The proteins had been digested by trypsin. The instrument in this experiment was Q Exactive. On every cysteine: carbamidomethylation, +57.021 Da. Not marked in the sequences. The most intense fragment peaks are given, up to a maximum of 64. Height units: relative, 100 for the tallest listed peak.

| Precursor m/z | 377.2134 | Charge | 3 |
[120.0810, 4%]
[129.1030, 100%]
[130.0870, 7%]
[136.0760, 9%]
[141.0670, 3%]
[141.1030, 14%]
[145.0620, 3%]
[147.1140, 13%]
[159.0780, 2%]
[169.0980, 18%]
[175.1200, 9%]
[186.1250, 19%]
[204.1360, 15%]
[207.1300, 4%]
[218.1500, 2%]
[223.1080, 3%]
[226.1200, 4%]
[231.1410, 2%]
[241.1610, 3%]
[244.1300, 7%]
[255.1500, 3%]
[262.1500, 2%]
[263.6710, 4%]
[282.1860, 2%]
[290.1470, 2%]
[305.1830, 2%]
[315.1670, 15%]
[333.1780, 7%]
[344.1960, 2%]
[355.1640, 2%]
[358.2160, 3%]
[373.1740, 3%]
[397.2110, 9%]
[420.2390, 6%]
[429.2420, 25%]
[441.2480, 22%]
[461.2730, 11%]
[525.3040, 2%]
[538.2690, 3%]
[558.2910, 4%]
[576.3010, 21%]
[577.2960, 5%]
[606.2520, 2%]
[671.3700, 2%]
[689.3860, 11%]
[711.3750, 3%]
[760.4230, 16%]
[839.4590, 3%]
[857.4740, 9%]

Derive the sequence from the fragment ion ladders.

The precursor at m/z 377.2134 with charge 3+ has a neutral mass of 1128.618 Da.

For the y series, read from the C-terminus and start from water plus a proton (19.018):
y1 147.1140: +128.0962 = K
y2 204.1360: +57.0220 = G
y3 333.1780: +129.0420 = E
y4 461.2730: +128.0950 = K
y5 576.3010: +115.0280 = D
y6 689.3860: +113.0850 = L/I
y7 760.4230: +71.0370 = A
y8 857.4740: +97.0510 = P
From the final y ion to the full peptide (MH+): 272.15 = a gap (residues unknown)

b series, N-terminal residue first, counted from a proton (1.007):
b2 145.0620: +144.0547 = a gap (could be G + S, in either order)
b? 441.2480: +296.1860 = a gap (residues unknown)

Across the two ladders, b 145.0620 to the complement of y 857.4740: 128.10 = K

So far the sequence reads [gap 144.0547]KPALDKEGK, with masses in place of the unread parts. L stands for leucine or isoleucine, which have the same mass.

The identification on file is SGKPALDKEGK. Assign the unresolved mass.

Gap 144.0547 -> SG (144.053)
Its calculated mass is 1128.614 Da, and the precursor gives 1128.618.

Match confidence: 0.99
Marked peaks: 129.1030 (y(1)-H2O); 130.0870 (y(1)-NH3); 141.1030 (int(PA-CO)); 145.0620 (b(2)); 147.1140 (y(1)); 169.0980 (int(PA)); 186.1250 (y(2)-H2O); 204.1360 (y(2)); 231.1410 (y(4)++); 244.1300 (int(DK)); 255.1500 (b(3)-H2O); 315.1670 (y(3)-H2O); 333.1780 (y(3)); 355.1640 (int(DKE-H2O)); 373.1740 (int(DKE)); 397.2110 (int(PALD)); 420.2390 (y(8)-H2O++); 429.2420 (y(8)++); 441.2480 (b(5)); 461.2730 (y(4)); 525.3040 (int(PALDK)); 558.2910 (y(5)-H2O); 576.3010 (y(5)); 671.3700 (y(6)-H2O); 689.3860 (y(6)); 760.4230 (y(7)); 839.4590 (y(8)-H2O); 857.4740 (y(8))